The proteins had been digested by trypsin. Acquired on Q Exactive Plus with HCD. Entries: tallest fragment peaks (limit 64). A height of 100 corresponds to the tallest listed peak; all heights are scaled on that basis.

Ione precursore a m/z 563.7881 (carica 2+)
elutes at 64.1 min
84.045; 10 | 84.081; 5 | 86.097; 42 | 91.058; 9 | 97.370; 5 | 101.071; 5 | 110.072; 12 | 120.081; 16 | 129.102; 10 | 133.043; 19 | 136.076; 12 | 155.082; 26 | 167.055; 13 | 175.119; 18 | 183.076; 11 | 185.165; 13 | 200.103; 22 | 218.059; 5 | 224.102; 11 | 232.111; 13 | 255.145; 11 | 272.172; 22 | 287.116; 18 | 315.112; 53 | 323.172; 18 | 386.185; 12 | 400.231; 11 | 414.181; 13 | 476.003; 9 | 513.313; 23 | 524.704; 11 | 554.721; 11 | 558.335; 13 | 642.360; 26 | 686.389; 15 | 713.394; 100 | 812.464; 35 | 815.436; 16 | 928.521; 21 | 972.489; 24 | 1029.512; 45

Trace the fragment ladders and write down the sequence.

The precursor is at m/z 563.7881, its charge is 2+, and its neutral mass is 1125.562 Da.

y ions, from the C-terminus, starting at water plus a proton (19.018):
y1 175.119: +156.101 = R
y2 272.172: +97.053 = P
y3 400.231: +128.059 = Q
y4 513.313: +113.082 = L/I
y5 642.360: +129.047 = E
y6 713.394: +71.034 = A
y7 812.464: +99.070 = V
y8 972.489: +160.025 = C(+57.02)
y9 1029.512: +57.023 = G
From the last y ion up to MH+: 97.06 = P

Series: b; read from: N-terminus; start: a proton (1.007):
b2 155.082: +154.075 = possibly G + P
b3 315.112: +160.030 = C(+57.02)
b4 414.181: +99.069 = V

The peptide comes out as PGC(+57.02)VAELQPR, calculated mass 1125.560 Da. Caveat: nothing in these steps tells L from I.

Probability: 99%
Explained peaks:
y1 175.119
y2 272.172
y3 400.231
y4 513.313
y5 642.360
y6 713.394
y7 812.464
y8 972.489
y9 1029.512
b2 155.082
b3 315.112
b4 414.181
y2-NH3 255.145
a3 287.116
a4 386.185
internal GC(+57.02) 218.059
imm. E-H2O 84.045
imm. L/I 86.097
imm. Q 101.071
imm. C(cam) 133.043